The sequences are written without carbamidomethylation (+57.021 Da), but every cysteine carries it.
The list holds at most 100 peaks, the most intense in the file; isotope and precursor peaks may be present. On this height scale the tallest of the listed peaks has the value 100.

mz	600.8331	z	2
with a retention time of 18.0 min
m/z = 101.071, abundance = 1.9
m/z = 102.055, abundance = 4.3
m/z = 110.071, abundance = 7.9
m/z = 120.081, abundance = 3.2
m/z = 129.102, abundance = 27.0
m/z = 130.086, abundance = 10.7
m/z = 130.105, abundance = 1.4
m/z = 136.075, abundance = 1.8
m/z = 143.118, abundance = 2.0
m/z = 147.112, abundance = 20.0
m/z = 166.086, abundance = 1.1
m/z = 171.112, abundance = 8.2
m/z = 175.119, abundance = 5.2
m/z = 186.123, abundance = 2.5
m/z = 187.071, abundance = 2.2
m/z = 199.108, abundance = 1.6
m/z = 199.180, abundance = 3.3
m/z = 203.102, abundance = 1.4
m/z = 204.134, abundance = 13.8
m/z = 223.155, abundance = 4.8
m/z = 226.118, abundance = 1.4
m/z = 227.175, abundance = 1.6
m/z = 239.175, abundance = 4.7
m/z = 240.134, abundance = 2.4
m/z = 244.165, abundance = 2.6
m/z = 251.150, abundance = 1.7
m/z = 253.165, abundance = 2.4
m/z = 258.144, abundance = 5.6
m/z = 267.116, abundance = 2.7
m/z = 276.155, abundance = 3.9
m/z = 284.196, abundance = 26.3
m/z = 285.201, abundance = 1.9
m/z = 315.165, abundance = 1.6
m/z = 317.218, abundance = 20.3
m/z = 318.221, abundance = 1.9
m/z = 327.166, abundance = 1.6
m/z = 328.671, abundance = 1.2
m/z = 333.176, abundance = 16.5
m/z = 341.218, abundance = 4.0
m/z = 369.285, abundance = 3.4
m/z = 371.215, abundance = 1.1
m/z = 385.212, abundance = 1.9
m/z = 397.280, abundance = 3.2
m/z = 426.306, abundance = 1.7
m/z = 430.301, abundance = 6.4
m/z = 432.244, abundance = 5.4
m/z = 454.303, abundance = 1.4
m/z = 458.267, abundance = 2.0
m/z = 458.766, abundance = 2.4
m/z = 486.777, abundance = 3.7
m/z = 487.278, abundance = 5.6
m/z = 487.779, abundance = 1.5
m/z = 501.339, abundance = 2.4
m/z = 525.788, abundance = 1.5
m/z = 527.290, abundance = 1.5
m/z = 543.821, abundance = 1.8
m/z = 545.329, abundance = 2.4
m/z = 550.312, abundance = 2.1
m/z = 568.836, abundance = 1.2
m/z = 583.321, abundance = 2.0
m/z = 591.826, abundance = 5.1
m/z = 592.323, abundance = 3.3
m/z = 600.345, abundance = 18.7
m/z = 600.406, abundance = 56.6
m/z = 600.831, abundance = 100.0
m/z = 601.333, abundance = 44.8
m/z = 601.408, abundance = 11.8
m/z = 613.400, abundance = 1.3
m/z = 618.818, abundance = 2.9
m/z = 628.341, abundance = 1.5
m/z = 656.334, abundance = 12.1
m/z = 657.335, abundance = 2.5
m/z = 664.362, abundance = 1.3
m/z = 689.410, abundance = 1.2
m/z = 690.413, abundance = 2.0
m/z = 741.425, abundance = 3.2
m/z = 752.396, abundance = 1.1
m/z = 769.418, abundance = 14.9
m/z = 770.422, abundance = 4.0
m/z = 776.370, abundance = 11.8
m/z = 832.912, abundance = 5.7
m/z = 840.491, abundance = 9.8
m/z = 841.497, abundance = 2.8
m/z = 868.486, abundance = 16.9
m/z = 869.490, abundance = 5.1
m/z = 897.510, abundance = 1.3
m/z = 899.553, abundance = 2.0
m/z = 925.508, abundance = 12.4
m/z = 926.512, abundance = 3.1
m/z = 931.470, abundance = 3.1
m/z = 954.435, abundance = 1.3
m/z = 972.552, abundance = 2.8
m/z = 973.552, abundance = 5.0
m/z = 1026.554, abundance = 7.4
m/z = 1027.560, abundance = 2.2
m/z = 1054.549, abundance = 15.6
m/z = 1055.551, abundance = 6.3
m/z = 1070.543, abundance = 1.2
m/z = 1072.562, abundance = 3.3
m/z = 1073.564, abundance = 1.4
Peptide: LREQQ(deam)LVGEK [high]; alternatively LREQ(deam)QLVGEK [very low]
The doubt is over which residue is modified.
Mods: deamidation on Q5
Precursor mass error: +0.5 ppm
Cleavages seen: 7 of 9
From protein: Dystroglycan 1 (DAG1, Q14118)
Protein positions: 540-549
Taxon: Homo sapiens
Neutral mass: 1199.652 Da
Annotated peaks (best match): 101.07 Imm-Q; 102.06 Imm-E; 129.10 y1-H2O; 130.09 y1-NH3; 130.11 y1-H2O iso1; 147.11 y1; 253.17 b2-NH3; 258.14 y2-H2O; 276.16 y2; 315.17 y3-H2O; 328.67 b5++; 333.18 y3; 385.21 b6++; 432.24 y4; 527.29 b4; 545.33 y5; 591.83 precursor-H2O++; 592.32 precursor-H2O++ iso1; 600.83 precursor++; 601.33 precursor++ iso1; 628.34 a5; 656.33 b5; 657.34 b5 iso1; 741.43 a6; 752.40 b6-NH3; 769.42 b6; 770.42 b6 iso1; 840.49 a7; 841.50 a7 iso1; 868.49 b7; 869.49 b7 iso1; 897.51 a8; 925.51 b8; 926.51 b8 iso1; 931.47 y8; 1026.55 a9; 1027.56 a9 iso1; 1054.55 b9; 1055.55 b9 iso1; 1070.54 y9-NH3

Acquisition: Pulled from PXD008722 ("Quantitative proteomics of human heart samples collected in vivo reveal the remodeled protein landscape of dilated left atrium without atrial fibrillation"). The sample analysed here came from Homo sapiens. Conditions of this sample: material: right atrium biopsy; clinical group: mitral valve regurgitation; fraction: 12. The protein sample was treated with trypsin for digestion. The mass spectrometer used was Q Exactive, with HCD as the fragmentation method.